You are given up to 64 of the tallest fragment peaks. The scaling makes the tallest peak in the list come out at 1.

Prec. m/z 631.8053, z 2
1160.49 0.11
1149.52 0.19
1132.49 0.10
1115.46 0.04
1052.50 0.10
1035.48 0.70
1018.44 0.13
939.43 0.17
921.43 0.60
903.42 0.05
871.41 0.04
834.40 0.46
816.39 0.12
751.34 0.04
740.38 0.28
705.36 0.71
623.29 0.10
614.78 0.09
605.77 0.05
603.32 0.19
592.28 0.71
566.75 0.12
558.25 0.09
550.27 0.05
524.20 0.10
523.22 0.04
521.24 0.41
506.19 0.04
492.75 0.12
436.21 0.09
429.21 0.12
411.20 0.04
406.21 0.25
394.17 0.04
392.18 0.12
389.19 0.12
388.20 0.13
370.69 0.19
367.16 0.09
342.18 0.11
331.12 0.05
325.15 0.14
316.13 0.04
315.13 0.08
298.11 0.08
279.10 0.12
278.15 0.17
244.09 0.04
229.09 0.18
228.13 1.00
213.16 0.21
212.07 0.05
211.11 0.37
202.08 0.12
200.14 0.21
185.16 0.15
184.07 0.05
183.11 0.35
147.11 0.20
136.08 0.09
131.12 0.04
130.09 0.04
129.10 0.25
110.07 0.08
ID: LNNSELADQMK (very strong, 99%)
Modifications: none | Molecular formula: C51H87N15O20S | Precursor error: -1.0 ppm | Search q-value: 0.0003 | Species: Psylliodes chrysocephalus | Order taken from the database: none
What each peak is:
* 147.11 = y(1)
* 278.15 = y(2)
* 406.21 = y(3)
* 521.24 = y(4)
* 592.28 = y(5)
* 705.36 = y(6)
* 834.40 = y(7)
* 921.43 = y(8)
* 1035.48 = y(9)
* 1149.52 = y(10)
* 228.13 = b(2)
* 342.18 = b(3)
* 429.21 = b(4)
* 558.25 = b(5)
* 129.10 = y(1)-H2O
* 130.09 = y(1)-NH3
* 388.20 = y(3)-H2O
* 389.19 = y(3)-NH3
* 816.39 = y(7)-H2O
* 903.42 = y(8)-H2O
* 1132.49 = y(10)-NH3
* 566.75 = y(10)-NH3++
* 211.11 = b(2)-NH3
* 325.15 = b(3)-NH3
* 411.20 = b(4)-H2O
* 200.14 = a(2)
* 623.29 = parent-NH3++
* 184.07 = int NS-H2O
* 202.08 = int NS
* 229.09 = int NN
* 244.09 = int DQ
* 298.11 = int NNS-H2O
* 315.13 = int ADQ
* 316.13 = int NNS
* 331.12 = int NSE

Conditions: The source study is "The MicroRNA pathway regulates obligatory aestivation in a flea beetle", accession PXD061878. Biological source: Psylliodes chrysocephalus. Sample details: material: whole body, adult females (pool of 4). The protease used was trypsin. Precursors were fragmented using HCD; instrument: Q Exactive.